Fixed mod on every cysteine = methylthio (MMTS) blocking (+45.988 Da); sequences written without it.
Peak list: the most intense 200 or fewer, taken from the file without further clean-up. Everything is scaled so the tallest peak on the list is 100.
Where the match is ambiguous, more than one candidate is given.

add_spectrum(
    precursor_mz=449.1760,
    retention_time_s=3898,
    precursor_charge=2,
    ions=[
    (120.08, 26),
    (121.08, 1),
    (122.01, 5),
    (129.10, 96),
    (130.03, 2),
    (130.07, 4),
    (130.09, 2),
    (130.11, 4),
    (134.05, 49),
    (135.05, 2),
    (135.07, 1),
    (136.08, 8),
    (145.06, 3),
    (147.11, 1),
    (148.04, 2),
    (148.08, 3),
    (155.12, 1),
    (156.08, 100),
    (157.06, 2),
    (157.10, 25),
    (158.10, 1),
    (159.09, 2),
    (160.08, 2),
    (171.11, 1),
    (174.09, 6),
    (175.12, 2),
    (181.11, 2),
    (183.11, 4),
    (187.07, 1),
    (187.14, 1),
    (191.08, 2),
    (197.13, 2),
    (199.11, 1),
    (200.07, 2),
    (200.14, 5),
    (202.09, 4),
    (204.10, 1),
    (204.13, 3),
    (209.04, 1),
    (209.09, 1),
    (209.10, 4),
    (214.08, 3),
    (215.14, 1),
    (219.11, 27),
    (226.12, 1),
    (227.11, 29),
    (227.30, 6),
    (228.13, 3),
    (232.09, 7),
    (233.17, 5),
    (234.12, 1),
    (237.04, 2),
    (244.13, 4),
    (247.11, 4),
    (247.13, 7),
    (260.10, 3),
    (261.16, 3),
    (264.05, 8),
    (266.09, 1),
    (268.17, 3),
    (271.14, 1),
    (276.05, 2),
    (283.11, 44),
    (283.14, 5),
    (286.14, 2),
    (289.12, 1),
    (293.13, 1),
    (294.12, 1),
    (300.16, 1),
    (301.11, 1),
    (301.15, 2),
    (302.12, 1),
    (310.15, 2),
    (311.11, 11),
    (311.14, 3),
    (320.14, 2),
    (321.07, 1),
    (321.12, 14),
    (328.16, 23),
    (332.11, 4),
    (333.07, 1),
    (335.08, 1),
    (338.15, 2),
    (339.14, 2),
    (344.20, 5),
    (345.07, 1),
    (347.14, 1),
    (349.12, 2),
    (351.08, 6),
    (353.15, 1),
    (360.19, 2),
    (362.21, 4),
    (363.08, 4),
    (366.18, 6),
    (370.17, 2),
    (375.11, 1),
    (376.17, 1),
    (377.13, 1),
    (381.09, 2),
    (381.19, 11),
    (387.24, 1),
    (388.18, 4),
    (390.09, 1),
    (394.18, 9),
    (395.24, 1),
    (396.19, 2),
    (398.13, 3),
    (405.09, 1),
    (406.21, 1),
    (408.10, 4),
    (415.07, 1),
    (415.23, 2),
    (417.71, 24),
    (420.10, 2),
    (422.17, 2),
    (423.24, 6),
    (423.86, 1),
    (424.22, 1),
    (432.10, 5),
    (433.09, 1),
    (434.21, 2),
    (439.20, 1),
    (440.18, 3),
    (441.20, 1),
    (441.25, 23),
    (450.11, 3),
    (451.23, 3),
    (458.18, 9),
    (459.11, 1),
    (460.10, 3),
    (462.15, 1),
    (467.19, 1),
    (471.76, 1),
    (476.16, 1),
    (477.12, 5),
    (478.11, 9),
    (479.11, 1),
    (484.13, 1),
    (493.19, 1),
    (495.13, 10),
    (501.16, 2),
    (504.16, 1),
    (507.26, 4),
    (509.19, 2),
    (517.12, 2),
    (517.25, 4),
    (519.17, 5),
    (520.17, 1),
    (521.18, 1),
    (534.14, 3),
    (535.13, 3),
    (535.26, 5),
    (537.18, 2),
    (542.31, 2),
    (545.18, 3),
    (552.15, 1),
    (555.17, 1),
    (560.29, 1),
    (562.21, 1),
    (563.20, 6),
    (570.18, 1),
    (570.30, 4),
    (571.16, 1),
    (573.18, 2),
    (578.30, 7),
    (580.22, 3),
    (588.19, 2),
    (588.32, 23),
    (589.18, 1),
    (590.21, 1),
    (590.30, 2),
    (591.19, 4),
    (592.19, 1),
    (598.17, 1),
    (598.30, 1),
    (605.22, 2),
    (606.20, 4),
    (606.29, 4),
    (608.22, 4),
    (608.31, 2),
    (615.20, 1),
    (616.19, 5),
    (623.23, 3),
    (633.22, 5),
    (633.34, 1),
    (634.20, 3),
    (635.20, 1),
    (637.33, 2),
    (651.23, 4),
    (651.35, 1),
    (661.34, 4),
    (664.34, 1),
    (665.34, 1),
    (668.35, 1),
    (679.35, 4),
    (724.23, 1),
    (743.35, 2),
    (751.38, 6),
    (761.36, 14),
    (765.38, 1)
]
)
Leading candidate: GVSGSCNID
ID confidence: high, 98%
Competing matches: none found
Formula: C33H56N10O15S2
Calculated mass: 896.3368 Da
Share of listed intensity explained: 25%
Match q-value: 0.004
Termini: one end was not made by the enzyme
Annotated peaks: 129.10 -> a2 | 134.05 -> y1 | 135.05 -> y1 iso1 | 157.10 -> b2 | 158.10 -> b2 iso1 | 214.08 -> SGS-H2O internal | 226.12 -> b3-H2O | 232.09 -> SGS internal | 244.13 -> b3 | 247.13 -> y2 | 283.14 -> b4-H2O | 301.15 -> b4 | 333.07 -> SCN-H2O internal | 351.08 -> SCN internal | 360.19 -> a5 | 370.17 -> b5-H2O | 377.13 -> CNI internal | 381.09 -> SGSC internal | 388.18 -> b5 | 408.10 -> GSCN internal | 440.18 -> prec-H2O 2+ | 509.19 -> a6 | 519.17 -> b6-H2O | 520.17 -> b6-H2O iso1 | 537.18 -> b6 | 623.23 -> a7 | 633.22 -> b7-H2O | 634.20 -> b7-NH3 | 651.23 -> b7 | 724.23 -> y7-NH3

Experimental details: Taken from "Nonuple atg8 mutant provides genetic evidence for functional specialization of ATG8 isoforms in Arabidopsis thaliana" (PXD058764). Species: Arabidopsis thaliana. Sample conditions: strain: Col-0; material: seedlings, 7-day-old; extract: streptavidin pull-down of biotinylated proteins, on-bead trypsin digest. The proteins had been digested by trypsin. Data were collected with HCD fragmentation on Orbitrap Exploris 480.